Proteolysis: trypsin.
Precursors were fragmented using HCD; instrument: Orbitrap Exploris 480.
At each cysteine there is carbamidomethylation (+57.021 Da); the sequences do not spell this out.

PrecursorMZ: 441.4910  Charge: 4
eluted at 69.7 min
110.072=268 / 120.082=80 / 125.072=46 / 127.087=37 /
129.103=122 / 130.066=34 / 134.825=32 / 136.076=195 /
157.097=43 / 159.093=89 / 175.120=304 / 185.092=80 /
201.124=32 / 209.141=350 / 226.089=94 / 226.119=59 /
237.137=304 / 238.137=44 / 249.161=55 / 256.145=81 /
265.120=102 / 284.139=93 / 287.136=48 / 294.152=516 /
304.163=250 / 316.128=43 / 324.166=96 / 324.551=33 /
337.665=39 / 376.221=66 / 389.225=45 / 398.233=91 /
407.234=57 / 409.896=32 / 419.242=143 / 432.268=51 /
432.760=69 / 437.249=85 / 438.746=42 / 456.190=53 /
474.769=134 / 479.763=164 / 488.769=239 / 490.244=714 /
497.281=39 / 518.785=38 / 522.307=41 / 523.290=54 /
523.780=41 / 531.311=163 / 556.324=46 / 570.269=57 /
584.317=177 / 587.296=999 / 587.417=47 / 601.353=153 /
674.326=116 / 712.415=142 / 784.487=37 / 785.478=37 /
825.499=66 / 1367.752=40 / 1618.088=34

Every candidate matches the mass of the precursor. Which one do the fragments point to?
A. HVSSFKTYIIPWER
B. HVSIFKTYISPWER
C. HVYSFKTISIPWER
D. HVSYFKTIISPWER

B, which is HVSIFKTYISPWER. b and y ion matches: 9 for A, 14 for B, 7 for C and 10 for D.

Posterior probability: 0.99
Annotated peaks:
mz,ion
175.12,y1
304.16,y2
490.24,y3
587.30,y4
294.15,y4²⁺
674.33,y5
337.67,y5²⁺
237.14,b2
324.17,b3
437.25,b4
584.32,b5
712.42,b6
407.23,b7²⁺
488.77,b8²⁺
287.14,y2-NH3
570.27,y4-NH3
419.24,b4-H2O
398.23,b7-H2O²⁺
479.76,b8-H2O²⁺
209.14,a2
556.32,a5
157.10,int SP-CO
185.09,int SP
201.12,int SI
256.15,int PW-CO
265.12,int TY
284.14,int PW
316.13,int WE
110.07,immonium H
120.08,immonium F
136.08,immonium Y
159.09,immonium W